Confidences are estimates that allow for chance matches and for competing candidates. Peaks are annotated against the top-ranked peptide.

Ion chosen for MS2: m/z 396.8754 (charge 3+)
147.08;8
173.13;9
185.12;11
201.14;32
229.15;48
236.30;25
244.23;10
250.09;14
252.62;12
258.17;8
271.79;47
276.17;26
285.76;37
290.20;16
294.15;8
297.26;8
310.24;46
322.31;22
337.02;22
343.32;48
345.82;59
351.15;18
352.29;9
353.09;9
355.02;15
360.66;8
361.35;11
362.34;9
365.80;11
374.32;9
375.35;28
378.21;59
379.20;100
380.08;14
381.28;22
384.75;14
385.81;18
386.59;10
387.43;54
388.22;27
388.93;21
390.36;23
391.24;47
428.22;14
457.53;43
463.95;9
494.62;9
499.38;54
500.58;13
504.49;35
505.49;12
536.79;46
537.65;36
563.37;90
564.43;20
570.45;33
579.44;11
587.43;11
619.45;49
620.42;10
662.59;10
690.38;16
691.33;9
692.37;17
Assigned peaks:
147.08  y1
276.17  y2
391.24  y3
504.49  y4
619.45  y5
310.24  y5(2+)
690.38  y6
345.82  y6(2+)
381.28  y7(2+)
428.22  b4
499.38  b5
570.45  b6
285.76  b6(2+)
343.32  b7(2+)
457.53  b9(2+)
297.26  b3-H2O
500.58  b5 M+1
505.49  y4 M+1
620.42  y5 M+1
691.33  y6 M+1
Peptide: AKDLAADLDEK
Reliability: 99%
Share of listed intensity explained: 37% | Bonds covered: 7 of 10 | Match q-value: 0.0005 | Neutral mass: 1187.604 Da

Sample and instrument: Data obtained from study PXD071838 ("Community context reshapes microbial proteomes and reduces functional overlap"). Digestion was done with trypsin. The peptide ions were fragmented by CID. Fragment masses are of low resolution, good to about 0.5 m/z.